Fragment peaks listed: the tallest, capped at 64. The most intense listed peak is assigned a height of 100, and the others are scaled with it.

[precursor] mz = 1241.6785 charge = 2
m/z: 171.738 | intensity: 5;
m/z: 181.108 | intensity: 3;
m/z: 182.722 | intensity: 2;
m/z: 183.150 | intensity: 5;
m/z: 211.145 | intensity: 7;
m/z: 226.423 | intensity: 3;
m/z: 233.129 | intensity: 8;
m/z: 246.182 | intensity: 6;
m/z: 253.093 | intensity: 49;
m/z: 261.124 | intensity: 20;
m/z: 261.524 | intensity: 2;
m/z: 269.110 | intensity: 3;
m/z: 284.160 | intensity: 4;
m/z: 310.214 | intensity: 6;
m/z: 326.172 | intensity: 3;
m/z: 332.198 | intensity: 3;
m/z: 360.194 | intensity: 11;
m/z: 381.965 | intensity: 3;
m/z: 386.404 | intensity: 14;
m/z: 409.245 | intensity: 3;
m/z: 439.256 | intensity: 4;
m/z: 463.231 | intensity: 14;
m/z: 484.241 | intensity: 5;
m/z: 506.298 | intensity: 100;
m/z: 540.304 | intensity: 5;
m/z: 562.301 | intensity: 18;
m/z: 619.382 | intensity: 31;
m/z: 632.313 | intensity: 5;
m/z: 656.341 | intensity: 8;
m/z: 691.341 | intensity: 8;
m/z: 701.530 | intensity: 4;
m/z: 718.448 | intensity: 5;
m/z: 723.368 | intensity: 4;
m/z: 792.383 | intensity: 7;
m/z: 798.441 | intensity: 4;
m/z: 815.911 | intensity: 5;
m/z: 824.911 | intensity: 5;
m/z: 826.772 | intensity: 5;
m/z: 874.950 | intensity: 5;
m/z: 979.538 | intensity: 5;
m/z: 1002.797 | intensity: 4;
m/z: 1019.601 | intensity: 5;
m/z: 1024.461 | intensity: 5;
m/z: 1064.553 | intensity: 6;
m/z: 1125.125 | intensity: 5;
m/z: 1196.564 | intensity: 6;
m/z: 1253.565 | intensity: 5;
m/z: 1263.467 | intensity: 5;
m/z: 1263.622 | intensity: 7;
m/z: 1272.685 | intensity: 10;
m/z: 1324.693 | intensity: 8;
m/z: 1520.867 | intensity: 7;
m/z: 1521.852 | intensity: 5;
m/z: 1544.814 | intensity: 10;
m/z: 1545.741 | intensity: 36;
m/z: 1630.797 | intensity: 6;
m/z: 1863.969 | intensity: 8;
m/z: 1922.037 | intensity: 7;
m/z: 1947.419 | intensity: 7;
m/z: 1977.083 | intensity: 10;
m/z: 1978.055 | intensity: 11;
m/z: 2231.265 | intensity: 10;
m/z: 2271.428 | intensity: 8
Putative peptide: HDPLVETGLTEASLTTVVLPYVK 99%
Modifications: none; Formula: C113H184N26O36; Cleavages seen: 12 of 22; Protein match: Dipeptidase (TPHV1_60002, A0A0B7GWI7); Protein positions: 119-141; Residues the ladder does not order: H1-D2, P3-L4, G8-L9, T10-A12, S13-V17, V22-K23
Ion assignments: 183.15 internal-PL-CO, 211.15 internal-PL, 233.13 internal-PY-CO, 246.18 y_2, 253.09 b_2, 261.12 internal-PY, 310.21 internal-PLV, 326.17 internal-DPL, 360.19 internal-PYV, 409.25 y_3, 439.26 internal-PLVE, 463.23 b_4, 506.30 y_4, 540.30 internal-PLVET, 562.30 b_5, 619.38 y_5, 632.31 b_12(2+), 691.34 b_6, 718.45 y_6, 723.37 b_14-H2O(2+), 792.38 b_7, 1263.62 b_12, 1520.87 y_14, 1863.97 b_18

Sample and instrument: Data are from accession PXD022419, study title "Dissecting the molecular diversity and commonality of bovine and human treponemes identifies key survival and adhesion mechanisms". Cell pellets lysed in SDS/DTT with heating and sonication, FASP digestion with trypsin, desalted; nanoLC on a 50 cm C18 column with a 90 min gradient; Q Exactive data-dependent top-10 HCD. Recorded for this sample: organism: Treponema phagedenis; material: cell pellet. Proteolysis was carried out with trypsin. These spectra were measured on Q Exactive.